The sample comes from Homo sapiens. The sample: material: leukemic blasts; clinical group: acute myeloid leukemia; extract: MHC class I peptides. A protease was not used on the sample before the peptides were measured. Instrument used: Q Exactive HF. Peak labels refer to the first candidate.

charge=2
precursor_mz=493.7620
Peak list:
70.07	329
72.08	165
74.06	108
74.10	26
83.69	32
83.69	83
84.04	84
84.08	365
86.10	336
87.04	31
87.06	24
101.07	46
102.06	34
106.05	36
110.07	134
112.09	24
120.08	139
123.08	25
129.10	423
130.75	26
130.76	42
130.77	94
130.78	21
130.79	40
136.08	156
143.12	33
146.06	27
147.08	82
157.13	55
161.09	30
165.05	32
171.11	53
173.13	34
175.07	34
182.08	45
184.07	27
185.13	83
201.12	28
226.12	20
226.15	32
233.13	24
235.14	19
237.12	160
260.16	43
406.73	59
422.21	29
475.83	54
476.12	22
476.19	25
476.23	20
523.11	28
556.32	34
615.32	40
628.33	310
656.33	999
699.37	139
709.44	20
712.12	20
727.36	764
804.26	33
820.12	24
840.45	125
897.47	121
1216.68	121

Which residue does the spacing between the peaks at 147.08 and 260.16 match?
Between the peaks lies a gap of 113.08, matching leucine or isoleucine (L/I), for which the residue mass is 113.08.

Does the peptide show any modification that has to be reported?
Affirmative: cyclisation to pyroglutamate on the N-terminus.

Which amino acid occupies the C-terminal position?
Alanine (A).

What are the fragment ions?
y2+: 147.08
y3+: 260.16
b4+: 422.21
b6+: 656.33
b7+: 727.36
b8+: 840.45
b9+: 897.47
a1+: 84.04
a6+: 628.33
a7+: 699.37
LG-CO internal: 143.12
AL-CO internal: 157.13
LG internal: 171.11
AL internal: 185.13
Imm-P: 70.07
Imm-L/I: 86.10
Imm-Q: 101.07
Imm-H: 110.07
Imm-R-NH3: 112.09

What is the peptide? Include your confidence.
[Gln->pyro-Glu]-QPRGPHALGA (very strong, 98%)